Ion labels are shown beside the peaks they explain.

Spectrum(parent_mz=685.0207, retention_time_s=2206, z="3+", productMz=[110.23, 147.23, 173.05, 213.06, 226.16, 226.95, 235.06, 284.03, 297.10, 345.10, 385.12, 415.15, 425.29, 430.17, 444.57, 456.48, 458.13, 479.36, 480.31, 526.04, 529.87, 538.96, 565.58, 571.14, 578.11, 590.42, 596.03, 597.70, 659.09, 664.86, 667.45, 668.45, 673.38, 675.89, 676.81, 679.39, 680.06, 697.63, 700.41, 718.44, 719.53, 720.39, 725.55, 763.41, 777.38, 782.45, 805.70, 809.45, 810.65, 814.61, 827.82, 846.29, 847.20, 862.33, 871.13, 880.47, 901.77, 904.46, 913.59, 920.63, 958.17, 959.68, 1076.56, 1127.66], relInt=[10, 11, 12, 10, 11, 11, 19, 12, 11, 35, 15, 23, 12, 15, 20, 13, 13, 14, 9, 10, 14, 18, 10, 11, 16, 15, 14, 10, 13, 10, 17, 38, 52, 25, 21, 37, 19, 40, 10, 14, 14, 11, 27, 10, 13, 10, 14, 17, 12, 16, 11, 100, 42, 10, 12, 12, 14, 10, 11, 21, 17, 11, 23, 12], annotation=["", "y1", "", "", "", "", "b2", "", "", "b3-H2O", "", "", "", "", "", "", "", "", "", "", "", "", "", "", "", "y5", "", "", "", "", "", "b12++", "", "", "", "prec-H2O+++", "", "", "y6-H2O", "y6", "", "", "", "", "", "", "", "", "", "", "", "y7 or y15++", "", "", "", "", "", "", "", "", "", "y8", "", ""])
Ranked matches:
#1 HPQPPFTTSTLQQEASRK: 90%
Modifications: none; Calculated monoisotopic mass: 2052.0389 Da; From protein: DNA topoisomerase 1 (topA, A0AAX3WAC4); Order taken from the database: H1-P2, Q3-T10, L11-Q12, E14-R17

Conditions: Origin (species): Methylorubrum extorquens PA1. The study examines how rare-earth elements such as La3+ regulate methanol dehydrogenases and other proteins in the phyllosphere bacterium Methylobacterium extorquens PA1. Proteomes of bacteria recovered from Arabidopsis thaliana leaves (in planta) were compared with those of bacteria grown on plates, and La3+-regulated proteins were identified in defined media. Experimental condition: strain: PA1; material: bacterial cells. enzyme=trypsin. Setup: Orbitrap Fusion, HCD. Fragments were measured at unit resolution, so match them within 0.5 m/z.